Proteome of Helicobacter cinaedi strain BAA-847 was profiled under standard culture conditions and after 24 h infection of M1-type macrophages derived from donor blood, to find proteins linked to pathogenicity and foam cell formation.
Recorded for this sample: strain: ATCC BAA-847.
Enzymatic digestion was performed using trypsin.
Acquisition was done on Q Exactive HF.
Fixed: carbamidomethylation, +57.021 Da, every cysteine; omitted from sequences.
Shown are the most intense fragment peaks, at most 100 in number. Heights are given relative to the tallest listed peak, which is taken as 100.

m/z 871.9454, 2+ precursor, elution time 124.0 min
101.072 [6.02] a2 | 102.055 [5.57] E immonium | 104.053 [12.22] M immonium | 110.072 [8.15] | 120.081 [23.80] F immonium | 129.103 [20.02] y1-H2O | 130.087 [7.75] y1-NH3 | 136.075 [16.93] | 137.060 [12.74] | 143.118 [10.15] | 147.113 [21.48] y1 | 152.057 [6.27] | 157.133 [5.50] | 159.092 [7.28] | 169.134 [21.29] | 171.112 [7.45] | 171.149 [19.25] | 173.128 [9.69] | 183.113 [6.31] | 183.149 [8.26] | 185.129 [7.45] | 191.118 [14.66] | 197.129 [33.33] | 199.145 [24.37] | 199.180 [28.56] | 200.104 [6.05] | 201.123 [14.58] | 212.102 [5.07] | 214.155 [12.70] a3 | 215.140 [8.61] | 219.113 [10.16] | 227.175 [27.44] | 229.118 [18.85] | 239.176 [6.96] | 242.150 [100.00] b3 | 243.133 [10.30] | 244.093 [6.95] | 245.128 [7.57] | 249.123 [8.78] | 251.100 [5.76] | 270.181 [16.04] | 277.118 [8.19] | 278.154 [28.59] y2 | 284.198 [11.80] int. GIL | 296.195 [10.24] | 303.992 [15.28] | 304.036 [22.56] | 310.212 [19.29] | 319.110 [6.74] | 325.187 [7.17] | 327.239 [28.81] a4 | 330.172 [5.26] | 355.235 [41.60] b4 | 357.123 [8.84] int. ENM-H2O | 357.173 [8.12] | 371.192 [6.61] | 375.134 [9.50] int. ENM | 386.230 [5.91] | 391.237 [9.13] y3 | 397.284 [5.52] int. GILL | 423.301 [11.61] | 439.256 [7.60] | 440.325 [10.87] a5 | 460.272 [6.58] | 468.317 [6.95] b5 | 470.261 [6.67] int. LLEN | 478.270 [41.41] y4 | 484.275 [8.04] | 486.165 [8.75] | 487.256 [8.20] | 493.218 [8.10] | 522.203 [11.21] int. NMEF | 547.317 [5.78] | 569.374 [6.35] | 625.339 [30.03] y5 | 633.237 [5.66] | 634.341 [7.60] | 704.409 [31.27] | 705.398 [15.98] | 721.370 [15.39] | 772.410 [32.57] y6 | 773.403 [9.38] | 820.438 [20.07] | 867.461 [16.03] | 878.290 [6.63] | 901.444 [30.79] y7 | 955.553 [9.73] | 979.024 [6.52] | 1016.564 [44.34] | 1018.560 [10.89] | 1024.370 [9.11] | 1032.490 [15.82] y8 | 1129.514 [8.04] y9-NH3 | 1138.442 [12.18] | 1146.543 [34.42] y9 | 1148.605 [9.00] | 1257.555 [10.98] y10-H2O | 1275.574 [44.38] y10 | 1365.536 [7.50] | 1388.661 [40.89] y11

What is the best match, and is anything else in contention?
#1 AGILLENMEFFSIMK: 0.99

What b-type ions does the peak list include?
b3, b4 and b5.

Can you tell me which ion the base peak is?
Peak m/z 242.150 -> b3: the first 3 residues (AGI), charge 1+.

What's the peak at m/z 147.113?
m/z 147.113 is due to y1, that is, the last residue (K), charge 1+.